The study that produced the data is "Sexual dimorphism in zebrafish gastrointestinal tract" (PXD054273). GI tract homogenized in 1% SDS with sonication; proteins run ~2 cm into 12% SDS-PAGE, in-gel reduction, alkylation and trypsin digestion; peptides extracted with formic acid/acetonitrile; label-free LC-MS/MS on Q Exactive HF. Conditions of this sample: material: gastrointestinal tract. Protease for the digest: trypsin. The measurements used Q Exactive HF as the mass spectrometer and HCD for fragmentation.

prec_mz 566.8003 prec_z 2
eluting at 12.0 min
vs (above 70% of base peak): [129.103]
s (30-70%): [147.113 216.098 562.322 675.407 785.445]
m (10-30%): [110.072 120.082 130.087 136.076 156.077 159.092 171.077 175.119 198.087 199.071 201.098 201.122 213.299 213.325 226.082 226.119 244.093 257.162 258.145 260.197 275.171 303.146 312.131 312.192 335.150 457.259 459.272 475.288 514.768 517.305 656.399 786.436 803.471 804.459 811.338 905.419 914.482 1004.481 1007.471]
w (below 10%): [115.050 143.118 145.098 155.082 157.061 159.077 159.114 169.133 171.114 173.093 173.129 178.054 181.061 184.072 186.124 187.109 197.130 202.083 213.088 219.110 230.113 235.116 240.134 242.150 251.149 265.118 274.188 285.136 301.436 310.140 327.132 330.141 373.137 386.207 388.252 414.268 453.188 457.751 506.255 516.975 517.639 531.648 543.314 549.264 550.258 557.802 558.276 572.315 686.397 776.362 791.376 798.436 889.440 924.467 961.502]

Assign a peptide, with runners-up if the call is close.
GGSQQLSSIQK (prob. 99%)

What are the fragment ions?
y(1) (147.113), y(2) (275.171), y(3) (388.252), y(4) (475.288), y(5) (562.322), y(6) (675.407), y(7) (803.471), b(2) (115.050), b(3) (202.083), b(4) (330.141), y(1)-18 (129.103), y(1)-17 (130.087), y(2)-18 (257.162), y(2)-17 (258.145), y(7)-18 (785.445), y(7)-17 (786.436), y(8)-18(2+) (457.259), y(8)-17(2+) (457.751), b(3)-18 (184.072), b(4)-18 (312.131), prec-18(2+) (557.802)

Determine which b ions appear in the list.
b2, b3 and b4.

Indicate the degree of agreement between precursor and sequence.
Theoretical m/z 566.8015; mass error -2.1 ppm.

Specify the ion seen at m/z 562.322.
m/z 562.322 represents y(5), namely the last 5 residues (SSIQK), charge 1+.

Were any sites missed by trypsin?
None.